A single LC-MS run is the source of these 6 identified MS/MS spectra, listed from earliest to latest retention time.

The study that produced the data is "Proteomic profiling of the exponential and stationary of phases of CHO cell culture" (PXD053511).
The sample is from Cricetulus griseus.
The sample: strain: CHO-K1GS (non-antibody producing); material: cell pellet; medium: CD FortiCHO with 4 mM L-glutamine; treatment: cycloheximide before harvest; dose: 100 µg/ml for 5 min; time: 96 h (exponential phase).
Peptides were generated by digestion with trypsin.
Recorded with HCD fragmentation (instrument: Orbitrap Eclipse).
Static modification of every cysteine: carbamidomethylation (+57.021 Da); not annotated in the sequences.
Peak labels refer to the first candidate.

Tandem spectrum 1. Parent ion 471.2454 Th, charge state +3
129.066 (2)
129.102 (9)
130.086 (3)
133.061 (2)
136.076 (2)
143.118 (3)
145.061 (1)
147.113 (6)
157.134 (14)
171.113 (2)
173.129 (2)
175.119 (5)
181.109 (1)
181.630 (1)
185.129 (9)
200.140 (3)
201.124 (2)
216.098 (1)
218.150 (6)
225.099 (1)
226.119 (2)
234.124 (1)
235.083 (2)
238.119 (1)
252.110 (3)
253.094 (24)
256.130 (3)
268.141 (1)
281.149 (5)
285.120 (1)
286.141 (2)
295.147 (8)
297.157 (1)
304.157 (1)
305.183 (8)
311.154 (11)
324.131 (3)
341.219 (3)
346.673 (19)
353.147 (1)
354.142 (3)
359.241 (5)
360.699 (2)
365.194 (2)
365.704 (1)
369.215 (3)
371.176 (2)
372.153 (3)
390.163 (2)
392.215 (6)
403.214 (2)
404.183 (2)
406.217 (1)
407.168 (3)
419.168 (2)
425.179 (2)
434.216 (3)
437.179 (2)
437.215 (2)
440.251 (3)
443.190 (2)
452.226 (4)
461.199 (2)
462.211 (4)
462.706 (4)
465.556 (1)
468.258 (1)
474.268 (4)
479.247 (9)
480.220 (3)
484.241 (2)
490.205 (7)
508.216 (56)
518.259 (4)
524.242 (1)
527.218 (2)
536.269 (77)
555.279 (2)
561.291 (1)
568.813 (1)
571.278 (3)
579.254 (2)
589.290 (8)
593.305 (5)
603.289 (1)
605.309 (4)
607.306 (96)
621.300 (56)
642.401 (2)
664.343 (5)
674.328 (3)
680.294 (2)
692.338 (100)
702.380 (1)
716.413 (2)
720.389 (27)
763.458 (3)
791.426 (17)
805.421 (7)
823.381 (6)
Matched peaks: {"692.338": "b7", "607.306": "y7", "536.269": "y6", "621.300": "b6", "508.216": "b5", "720.389": "y8", "253.094": "b2", "346.673": "b7++", "791.426": "y9", "157.134": "int AI-CO", "311.154": "b6++", "479.247": "y5", "129.102": "y1-H2O", "185.129": "int AI", "589.290": "y7-H2O", "305.183": "y3", "490.205": "b5-H2O", "805.421": "b8", "218.150": "y2", "392.215": "y4", "147.113": "y1", "593.305": "a6", "664.343": "a7", "518.259": "y6-H2O", "440.251": "int PSAIA", "480.220": "a5", "256.130": "int PSA", "674.328": "b7-H2O", "130.086": "y1-NH3", "369.215": "int PSAI", "200.140": "y2-H2O", "360.699": "y8++", "437.179": "b4", "403.214": "b8++", "419.168": "b4-H2O", "201.124": "y2-NH3", "129.066": "int AG", "235.083": "b2-H2O", "304.157": "y7++", "702.380": "y8-H2O", "216.098": "int AGS", "145.061": "int GS", "603.289": "b6-H2O", "225.099": "a2", "238.119": "int PSA-H2O"}
Best match: HDPSAIAIAGSSSAK
Posterior probability: 0.99

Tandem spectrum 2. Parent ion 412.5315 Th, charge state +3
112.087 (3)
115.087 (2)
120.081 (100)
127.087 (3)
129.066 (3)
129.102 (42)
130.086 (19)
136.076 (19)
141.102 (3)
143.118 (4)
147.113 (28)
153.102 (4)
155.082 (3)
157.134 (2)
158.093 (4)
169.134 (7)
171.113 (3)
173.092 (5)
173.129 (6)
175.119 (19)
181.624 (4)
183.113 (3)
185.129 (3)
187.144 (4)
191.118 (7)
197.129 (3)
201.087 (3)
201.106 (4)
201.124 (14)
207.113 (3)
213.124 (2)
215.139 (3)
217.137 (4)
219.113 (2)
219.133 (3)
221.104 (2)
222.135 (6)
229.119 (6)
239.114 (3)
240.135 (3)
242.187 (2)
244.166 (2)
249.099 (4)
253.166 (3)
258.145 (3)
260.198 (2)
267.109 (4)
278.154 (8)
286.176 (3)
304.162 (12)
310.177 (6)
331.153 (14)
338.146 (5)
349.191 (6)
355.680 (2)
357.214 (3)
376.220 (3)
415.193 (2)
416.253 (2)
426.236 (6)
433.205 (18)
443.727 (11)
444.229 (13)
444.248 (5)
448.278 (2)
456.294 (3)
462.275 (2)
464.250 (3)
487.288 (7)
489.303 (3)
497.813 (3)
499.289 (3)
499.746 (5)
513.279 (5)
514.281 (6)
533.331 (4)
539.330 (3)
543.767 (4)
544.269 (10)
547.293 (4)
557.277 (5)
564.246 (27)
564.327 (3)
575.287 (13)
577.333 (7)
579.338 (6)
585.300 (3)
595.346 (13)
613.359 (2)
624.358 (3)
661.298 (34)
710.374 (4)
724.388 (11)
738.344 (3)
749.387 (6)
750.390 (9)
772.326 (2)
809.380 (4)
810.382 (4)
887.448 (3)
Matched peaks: {"661.298": "y5", "564.246": "y4", "175.119": "y1", "433.205": "y3", "331.153": "y5++", "575.287": "b5", "304.162": "y2", "426.236": "b4-H2O", "557.277": "b5-H2O", "444.248": "b4", "547.293": "a5", "158.093": "y1-NH3", "357.214": "b3", "112.087": "immonium R-NH3", "242.187": "b2", "415.193": "y3-H2O", "416.253": "a4"}
Best match: KLDSMPMEER
Posterior probability: 0.99
Protein: Protein SDA1 (Sdad1, G3ID18) | Species: Cricetulus griseus
Looks chimeric with: FAEHGETLAMK [z=3] - y1 147.113, b2 219.113, y2 278.154, y3 349.191, y4 462.275, y7 749.387, b7 772.326

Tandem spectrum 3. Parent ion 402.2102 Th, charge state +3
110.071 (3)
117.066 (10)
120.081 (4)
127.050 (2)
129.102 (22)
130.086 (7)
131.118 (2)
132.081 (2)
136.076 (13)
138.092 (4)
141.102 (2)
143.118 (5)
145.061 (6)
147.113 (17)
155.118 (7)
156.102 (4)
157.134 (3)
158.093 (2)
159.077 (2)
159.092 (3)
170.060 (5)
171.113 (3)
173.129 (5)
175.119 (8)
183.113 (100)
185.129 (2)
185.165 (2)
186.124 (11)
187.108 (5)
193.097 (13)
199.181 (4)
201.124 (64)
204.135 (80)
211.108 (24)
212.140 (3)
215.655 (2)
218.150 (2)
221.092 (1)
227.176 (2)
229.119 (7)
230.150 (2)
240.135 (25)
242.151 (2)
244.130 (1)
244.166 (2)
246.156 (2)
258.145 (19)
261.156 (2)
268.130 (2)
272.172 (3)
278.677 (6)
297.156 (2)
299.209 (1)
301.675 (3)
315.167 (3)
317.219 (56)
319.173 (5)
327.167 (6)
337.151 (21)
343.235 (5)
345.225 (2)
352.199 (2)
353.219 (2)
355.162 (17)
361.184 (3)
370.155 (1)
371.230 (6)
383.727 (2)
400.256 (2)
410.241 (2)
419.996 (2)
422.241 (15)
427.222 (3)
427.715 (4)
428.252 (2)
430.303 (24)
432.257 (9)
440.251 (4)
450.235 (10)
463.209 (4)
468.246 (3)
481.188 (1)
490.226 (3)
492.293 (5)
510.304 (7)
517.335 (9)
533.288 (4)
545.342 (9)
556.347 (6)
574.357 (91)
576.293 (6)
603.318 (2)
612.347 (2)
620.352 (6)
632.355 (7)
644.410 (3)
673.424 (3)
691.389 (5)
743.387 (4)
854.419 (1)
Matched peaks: {"129.102": "y1-H2O", "147.113": "y1", "193.097": "a2", "136.076": "immonium Y", "130.086": "y1-NH3", "743.387": "y6", "427.715": "y7-NH3++", "427.222": "y7-H2O++", "110.071": "immonium H", "612.347": "y5", "261.156": "y2", "221.092": "b2", "854.419": "y7-NH3", "244.130": "y2-NH3"}
Best match: GYIQMTHLNK
Posterior probability: 0.90
Protein: Multidrug resistance-associated protein 1 (Abcc1, A0A8C2M1N3) | Species: Cricetulus griseus
Looks chimeric with: EVGSIIGK [z=2] - y2 204.135, b2 229.119, y3 317.219, y4 430.303, y5 517.335, y6 574.357, y7 673.424

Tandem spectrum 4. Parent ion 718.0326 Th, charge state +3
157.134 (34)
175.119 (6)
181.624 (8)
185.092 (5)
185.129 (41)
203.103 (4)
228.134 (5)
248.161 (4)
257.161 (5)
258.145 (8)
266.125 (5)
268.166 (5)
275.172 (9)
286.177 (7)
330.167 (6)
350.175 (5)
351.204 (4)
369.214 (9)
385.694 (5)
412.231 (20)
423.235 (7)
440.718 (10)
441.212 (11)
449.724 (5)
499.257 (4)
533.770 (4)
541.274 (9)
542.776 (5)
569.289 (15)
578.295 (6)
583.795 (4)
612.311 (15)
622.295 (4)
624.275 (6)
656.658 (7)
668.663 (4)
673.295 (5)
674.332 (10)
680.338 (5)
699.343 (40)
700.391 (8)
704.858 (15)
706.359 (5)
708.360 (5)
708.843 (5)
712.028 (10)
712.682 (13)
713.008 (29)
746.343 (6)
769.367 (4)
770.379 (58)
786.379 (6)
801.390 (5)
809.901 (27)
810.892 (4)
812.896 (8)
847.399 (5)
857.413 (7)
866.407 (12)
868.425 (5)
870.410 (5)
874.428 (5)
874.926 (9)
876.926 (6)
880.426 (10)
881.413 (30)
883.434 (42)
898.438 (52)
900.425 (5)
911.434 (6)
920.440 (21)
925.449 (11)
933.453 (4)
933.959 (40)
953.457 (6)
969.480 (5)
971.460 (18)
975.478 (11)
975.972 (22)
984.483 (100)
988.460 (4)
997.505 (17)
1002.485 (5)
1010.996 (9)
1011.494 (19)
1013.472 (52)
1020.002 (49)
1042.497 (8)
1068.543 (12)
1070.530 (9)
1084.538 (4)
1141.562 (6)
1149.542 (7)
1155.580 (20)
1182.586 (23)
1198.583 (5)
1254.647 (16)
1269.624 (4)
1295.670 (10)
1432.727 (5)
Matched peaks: {"984.483": "y18++", "770.379": "y7", "898.438": "y8", "1020.002": "y19++", "883.434": "y16++", "185.129": "b2", "699.343": "y6", "933.959": "y17++", "157.134": "a2", "881.413": "y8-NH3", "809.901": "y15++", "1182.586": "y11", "975.972": "y18-NH3++", "412.231": "y3", "1155.580": "b11", "1011.494": "y19-NH3++", "997.505": "y9", "1254.647": "b12", "569.289": "b11-H2O++", "612.311": "y5", "1068.543": "y10", "975.478": "y18-H2O++", "441.212": "y8-NH3++", "925.449": "y17-NH3++", "440.718": "y8-H2O++", "1295.670": "y12", "880.426": "y8-H2O", "712.028": "parent-H2O+++", "874.926": "y16-NH3++", "541.274": "y4", "369.214": "b4-H2O", "275.172": "y2", "1010.996": "y19-H2O++", "258.145": "y2-NH3", "286.177": "b3", "656.658": "y18+++", "857.413": "b8", "578.295": "b11++", "449.724": "y8++", "185.092": "int TT-H2O", "350.175": "y6++", "385.694": "y7++", "874.428": "y16-H2O++", "257.161": "y2-H2O", "268.166": "b3-H2O", "542.776": "b10++", "801.390": "y15-NH3++", "266.125": "int HQ", "680.338": "y19+++", "228.134": "int LN", "708.360": "y13-NH3++", "1432.727": "y13", "533.770": "b10-H2O++", "203.103": "int TT", "499.257": "y9++", "1084.538": "b10"}
Best match: IATTFGEHLNAVQASAEHQK
Posterior probability: 0.99
Protein: Nucleoporin NDC1 (Ndc1, A0A8C2N207) | Species: Cricetulus griseus

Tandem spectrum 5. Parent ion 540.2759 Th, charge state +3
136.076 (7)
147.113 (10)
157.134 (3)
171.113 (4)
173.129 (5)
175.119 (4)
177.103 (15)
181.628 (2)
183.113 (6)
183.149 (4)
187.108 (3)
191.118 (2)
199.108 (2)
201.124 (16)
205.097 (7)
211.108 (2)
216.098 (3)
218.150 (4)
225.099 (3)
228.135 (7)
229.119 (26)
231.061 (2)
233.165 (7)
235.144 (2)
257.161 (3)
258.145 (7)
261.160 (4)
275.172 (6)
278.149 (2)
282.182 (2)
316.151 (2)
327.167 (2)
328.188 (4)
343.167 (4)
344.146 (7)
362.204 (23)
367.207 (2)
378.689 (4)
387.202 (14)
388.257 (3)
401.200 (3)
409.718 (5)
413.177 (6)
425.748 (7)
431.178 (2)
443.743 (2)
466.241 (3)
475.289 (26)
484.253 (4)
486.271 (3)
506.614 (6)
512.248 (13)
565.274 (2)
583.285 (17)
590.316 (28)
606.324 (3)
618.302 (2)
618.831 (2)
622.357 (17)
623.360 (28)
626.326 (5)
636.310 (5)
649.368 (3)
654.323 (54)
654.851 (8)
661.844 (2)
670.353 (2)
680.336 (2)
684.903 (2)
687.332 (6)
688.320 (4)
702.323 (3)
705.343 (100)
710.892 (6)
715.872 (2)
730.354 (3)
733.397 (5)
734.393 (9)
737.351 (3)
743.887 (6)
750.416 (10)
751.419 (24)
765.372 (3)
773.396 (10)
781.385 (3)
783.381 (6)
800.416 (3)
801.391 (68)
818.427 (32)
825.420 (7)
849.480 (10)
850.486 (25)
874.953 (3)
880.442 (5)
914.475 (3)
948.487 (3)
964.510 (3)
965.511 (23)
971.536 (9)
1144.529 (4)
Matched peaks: {"705.343": "y6", "801.391": "b8", "654.323": "b7", "818.427": "y7", "590.316": "y5", "475.289": "y4", "362.204": "y3", "583.285": "b6", "201.124": "int LS", "512.248": "b5", "773.396": "a8", "147.113": "y1", "344.146": "int LDD", "258.145": "y2-NH3", "233.165": "int FL-CO", "413.177": "b4", "275.172": "y2", "783.381": "b8-H2O", "687.332": "y6-H2O", "183.113": "int LS-H2O", "173.129": "int LS-CO", "636.310": "b7-H2O", "626.326": "a7", "409.718": "y7++", "688.320": "y6-NH3", "171.113": "int VA", "1144.529": "b11", "484.253": "a5", "261.160": "int FL", "401.200": "b8++", "800.416": "y7-H2O", "914.475": "b9", "216.098": "int SQ", "257.161": "y2-H2O", "225.099": "int SH", "231.061": "int DD", "431.178": "int DDLS", "715.872": "y13++", "316.151": "int DLS", "565.274": "b6-H2O"}
Best match: STSHVAAFLDDLSQK
Posterior probability: 0.99
Looks chimeric with: LDVQFSGLAK [z=2] - y2 218.150, b2 229.119, b3 328.188, y4 388.257, y6 622.357, y7 750.416, y8 849.480, y9 964.510

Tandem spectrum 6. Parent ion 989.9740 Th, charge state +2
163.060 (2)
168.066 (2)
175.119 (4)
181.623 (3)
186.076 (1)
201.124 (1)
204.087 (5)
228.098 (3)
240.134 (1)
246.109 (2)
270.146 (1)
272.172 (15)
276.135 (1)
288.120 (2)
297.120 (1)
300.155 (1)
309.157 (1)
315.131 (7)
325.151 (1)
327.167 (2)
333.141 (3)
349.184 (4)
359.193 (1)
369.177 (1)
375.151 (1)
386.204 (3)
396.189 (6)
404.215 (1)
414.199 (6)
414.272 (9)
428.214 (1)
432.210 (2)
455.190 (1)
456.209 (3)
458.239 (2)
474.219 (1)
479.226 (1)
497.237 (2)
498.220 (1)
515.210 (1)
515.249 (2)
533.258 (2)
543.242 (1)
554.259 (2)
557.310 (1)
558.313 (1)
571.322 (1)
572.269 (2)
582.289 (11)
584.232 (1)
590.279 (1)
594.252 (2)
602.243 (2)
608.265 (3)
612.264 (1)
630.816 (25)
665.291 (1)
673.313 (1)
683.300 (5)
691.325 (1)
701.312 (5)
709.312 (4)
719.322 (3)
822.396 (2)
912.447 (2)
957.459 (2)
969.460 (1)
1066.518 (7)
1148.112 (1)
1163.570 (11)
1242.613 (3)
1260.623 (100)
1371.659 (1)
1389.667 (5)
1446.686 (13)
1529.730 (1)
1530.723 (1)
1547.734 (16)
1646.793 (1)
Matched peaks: {"1260.623": "y12", "630.816": "y12++", "1547.734": "y15", "1446.686": "y14", "1163.570": "y11", "582.289": "y11++", "315.131": "b4-H2O", "1066.518": "y10", "414.199": "b5-H2O", "701.312": "b8-H2O", "1389.667": "y13", "175.119": "y1", "349.184": "y3", "709.312": "y7", "608.265": "y6", "333.141": "b4", "1242.613": "y12-H2O", "228.098": "b3-H2O", "719.322": "b8", "288.120": "int TGE", "822.396": "y8", "533.258": "b6", "432.210": "b5", "515.249": "b6-H2O", "572.269": "b7-H2O", "246.109": "b3", "1530.723": "y15-H2O M+1", "404.215": "a5", "201.124": "int VT", "1529.730": "y15-H2O", "359.193": "int ASVT", "691.325": "a8", "969.460": "y9", "590.279": "b7", "1646.793": "y16"}
Best match: SSASVTGEPPPFLTGSDSSR
Posterior probability: 0.99